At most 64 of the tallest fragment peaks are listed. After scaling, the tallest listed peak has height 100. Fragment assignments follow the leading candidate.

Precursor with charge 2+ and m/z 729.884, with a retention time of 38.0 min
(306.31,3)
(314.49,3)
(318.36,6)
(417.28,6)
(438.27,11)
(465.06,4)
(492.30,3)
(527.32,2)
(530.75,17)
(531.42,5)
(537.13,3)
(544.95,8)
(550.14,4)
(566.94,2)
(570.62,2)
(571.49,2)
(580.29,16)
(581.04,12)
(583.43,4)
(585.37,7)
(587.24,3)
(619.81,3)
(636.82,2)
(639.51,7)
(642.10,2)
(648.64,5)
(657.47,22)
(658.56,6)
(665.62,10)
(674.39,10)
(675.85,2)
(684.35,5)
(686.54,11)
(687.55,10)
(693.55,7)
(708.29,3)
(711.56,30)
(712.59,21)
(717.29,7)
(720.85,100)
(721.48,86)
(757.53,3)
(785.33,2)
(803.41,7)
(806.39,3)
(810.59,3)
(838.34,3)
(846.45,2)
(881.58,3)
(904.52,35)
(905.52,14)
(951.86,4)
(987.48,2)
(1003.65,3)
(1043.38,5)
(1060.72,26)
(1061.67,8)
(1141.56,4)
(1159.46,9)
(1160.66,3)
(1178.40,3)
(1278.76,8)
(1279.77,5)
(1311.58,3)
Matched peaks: 318.36 is y2; 417.28 is y3; 674.39 is y5; 803.41 is y6; 904.52 is y7; 1003.65 is y8; 1060.72 is y9; 530.75 is y9^2; 1159.46 is y10; 580.29 is y10^2; 636.82 is y11^2; 665.62 is y12^2; 1278.76 is b12; 657.47 is y5-NH3; 438.27 is b5-H2O; 720.85 is prec-H2O^2; 658.56 is y5-NH3 13C; 905.52 is y7 13C; 1061.67 is y9 13C; 1160.66 is y10 13C; 1279.77 is b12 13C
Leading candidate: EGIVGVTEEQVHR[+6.0201]
How sure: very strong
PTMs: a heavy SILAC label on R13 | Matched intensity: 52% | Measured neutral mass: 1457.753 Da | Stretches of unproven order: E9-Q10

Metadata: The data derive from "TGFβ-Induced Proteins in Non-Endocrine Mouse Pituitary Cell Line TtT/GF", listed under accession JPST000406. Sample origin: Mus musculus. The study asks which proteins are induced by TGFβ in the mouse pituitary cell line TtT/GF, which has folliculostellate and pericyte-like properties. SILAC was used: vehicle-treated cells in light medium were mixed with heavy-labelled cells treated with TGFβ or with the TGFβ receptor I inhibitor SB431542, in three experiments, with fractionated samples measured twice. Enzyme used for proteolysis: trypsin. Data were collected on LTQ Orbitrap. Expect fragment mass errors of up to 0.5 m/z.